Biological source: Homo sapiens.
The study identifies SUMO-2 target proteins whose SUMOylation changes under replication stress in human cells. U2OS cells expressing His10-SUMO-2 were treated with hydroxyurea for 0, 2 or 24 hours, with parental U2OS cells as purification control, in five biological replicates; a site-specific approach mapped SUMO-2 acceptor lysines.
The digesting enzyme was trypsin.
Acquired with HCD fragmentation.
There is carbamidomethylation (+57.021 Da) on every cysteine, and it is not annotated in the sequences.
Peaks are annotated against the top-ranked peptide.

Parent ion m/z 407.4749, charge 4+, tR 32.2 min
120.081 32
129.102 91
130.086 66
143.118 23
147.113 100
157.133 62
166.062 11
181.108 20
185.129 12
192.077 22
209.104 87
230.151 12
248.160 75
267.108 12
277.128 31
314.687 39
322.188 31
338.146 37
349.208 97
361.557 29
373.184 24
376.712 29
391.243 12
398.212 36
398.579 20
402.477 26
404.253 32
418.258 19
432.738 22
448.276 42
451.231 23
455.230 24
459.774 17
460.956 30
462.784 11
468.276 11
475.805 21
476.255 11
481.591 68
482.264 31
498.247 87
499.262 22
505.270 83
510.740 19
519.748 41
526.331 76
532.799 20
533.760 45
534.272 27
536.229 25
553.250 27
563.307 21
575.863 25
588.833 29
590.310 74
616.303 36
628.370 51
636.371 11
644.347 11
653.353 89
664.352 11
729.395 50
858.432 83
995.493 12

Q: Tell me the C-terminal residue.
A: Lysine, i.e. K.

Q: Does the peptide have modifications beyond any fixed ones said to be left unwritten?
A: None to report.

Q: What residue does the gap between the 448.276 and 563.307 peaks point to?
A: The peaks are 115.031 apart, matching aspartate (D) with residue mass 115.027.

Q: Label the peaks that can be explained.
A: y1-H2O (129.102), y1-NH3 (130.086), y1 (147.113), a2 (157.133), internal AH-CO (181.108), b2 (185.129), internal AH (209.104), y2-H2O (230.151), y2 (248.160), internal HE (267.108), b3 (322.188), internal AHE (338.146), y3 (349.208), b8^2+ (432.738), y4 (448.276), b4 (451.231), y13^3+ (481.591), y14^3+ (505.270), b10^2+ (532.799), y5 (563.307), y11^2+ (588.833), b11^2+ (590.310), y12-H2O^2+ (644.347), y12^2+ (653.353), y6 (664.352)

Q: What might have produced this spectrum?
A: IAHELGRSVTDVTTK
How sure: 99%

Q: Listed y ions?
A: y1, y2, y3, y4, y5, y6, y11, y12, y13 and y14.

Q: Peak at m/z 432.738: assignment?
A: m/z 432.738 corresponds to b8^2+, i.e. the first 8 residues (IAHELGRS), charge 2+.